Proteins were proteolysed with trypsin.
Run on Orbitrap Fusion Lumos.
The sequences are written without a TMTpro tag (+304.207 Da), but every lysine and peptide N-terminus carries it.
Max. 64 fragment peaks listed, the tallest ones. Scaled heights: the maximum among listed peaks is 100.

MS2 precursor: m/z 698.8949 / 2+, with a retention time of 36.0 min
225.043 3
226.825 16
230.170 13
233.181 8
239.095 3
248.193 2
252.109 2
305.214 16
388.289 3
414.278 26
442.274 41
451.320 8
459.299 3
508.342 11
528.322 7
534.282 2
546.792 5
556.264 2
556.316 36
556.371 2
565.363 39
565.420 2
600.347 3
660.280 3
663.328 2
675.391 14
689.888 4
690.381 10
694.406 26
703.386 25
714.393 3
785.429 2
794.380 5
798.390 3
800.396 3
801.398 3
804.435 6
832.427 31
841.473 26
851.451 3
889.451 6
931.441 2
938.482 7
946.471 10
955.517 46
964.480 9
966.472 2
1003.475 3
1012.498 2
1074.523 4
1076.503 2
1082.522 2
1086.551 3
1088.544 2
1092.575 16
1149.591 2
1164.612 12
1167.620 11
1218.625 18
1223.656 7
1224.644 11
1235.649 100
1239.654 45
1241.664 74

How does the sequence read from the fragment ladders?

In neutral form, the 2+ precursor at m/z 698.8949 has a mass of 1395.775 Da.

y fragments, read from the C-terminus, starting with one water and one proton (19.018):
y1 451.320: +432.302 = K(+304.21)
y2 508.342: +57.022 = G
y3 565.363: +57.021 = G
y4 694.406: +129.043 = E
y5 841.473: +147.067 = F
y6 955.517: +114.044 = N
From the last y ion to the whole peptide (MH+): 441.27 = H with the terminal +304.21

b series, reading in from the N-terminus, initial value a proton (1.007):
b1 442.274: +441.267 = H with the terminal +304.21
b2 556.316: +114.042 = N
b3 703.386: +147.070 = F
b4 832.427: +129.041 = E
b5 889.451: +57.024 = G
b6 946.471: +57.020 = G
How far from the last b ion to MH+ minus water? 432.30 = K(+304.21)

The peptide HNFEGGK is the match, with a theoretical mass of 1395.776 Da.

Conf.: 99%
Annotation: 451.320 (y1), 508.342 (y2), 565.363 (y3), 694.406 (y4), 841.473 (y5), 955.517 (y6), 442.274 (b1), 556.316 (b2), 703.386 (b3), 832.427 (b4), 889.451 (b5), 946.471 (b6), 938.482 (y6-NH3), 414.278 (a1), 528.322 (a2), 675.391 (a3), 804.435 (a4), 689.888 (prec-H2O 2+), 690.381 (prec-NH3 2+), 305.214 (tag ion)
Apparently also in the isolation window: NDETSDADGTANPTAGVR (3+, m/z 699.00): 534.282 (b2), 600.347 (y6), 663.328 (b3), 714.393 (y7), 785.429 (y8)